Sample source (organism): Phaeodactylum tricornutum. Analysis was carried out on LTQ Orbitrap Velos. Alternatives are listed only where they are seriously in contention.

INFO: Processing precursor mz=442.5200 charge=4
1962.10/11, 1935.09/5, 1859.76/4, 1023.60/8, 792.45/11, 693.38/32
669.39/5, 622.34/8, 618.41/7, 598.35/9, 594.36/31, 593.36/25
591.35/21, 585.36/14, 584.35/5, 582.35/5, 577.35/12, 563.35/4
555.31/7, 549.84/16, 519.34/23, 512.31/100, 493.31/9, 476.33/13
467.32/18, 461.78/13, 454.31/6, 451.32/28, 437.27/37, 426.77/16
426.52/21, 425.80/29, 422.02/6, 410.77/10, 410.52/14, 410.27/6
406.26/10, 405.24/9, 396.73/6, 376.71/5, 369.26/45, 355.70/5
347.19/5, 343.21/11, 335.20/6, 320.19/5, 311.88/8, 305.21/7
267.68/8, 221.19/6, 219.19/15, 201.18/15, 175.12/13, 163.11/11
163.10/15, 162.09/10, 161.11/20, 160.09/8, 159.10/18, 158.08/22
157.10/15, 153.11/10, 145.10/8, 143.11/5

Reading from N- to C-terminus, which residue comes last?
Lysine, K.

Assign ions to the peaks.
y1 +K(itraq8) at 451.32, y2 +M(ox) at 598.35, y3 +A at 669.39, y3(2+) at 335.20, b1(2+) +(itraq8)-K(itraq8) at 369.26, b2(2+) +I at 425.80, b3(2+) +T at 476.33, b4(2+) +M(ox) at 549.84, b5(2+) +A at 585.36, b3-H2O(2+) at 467.32, precursor-CH4SO(4+) at 426.52, whole tag at 305.21, precursor-CH4SO(4+)+i at 426.77

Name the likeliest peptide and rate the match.
(itraq8)-K(itraq8)ITM(ox)AM(ox)K(itraq8) (very high, 99%)

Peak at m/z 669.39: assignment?
m/z 669.39 is due to y3, that is, the last 3 residues (AMK), charge 1+.

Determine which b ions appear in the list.
b1, b2, b3, b4 and b5.